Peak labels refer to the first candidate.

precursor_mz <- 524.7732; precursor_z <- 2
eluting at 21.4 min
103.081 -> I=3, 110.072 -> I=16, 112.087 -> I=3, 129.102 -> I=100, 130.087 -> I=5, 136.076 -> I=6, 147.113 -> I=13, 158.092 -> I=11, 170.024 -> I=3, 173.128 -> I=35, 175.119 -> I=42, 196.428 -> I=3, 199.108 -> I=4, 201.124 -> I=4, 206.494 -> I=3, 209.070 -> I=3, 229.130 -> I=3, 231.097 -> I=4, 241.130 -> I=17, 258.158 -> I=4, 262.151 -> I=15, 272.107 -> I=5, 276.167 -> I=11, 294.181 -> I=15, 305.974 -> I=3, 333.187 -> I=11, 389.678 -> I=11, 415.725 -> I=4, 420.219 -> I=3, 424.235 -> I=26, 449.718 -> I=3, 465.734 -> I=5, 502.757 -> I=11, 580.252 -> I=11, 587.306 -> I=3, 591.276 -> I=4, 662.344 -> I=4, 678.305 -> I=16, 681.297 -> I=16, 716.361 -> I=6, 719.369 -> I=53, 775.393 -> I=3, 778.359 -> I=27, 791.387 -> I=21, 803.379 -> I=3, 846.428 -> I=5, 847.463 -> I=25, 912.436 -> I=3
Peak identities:
y1 +R: 175.12
y3 +SA: 333.19
y5 +EE: 591.28
y6 +S: 678.31
y7 +L: 791.39
b2 +TR: 258.16
b5 +LSE: 587.31
b6 +E: 716.36
b7 +S: 803.38
y1-NH3: 158.09
y2-NH3: 229.13
y8-NH3 2+: 465.73
b2-NH3: 241.13
a7: 775.39
imm(R-NH3): 112.09
Top candidate: TRLSEESAR, 99%
Calculated mass: 1047.5309 Da | Intensity explained: 25% | Bond coverage: 7 of 8 | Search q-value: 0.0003 | Neutral mass: 1047.532 Da | Order not fixed by the main ion series: T1-R2

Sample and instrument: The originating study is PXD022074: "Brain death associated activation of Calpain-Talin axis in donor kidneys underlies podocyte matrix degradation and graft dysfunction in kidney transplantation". Species of origin: Homo sapiens. Conditions of this sample: run type: fraction series; material: kidney cortex biopsy, pooled; fraction: gel slice 05. Enzyme used for proteolysis: trypsin. For these measurements the instrument was Q Exactive HF.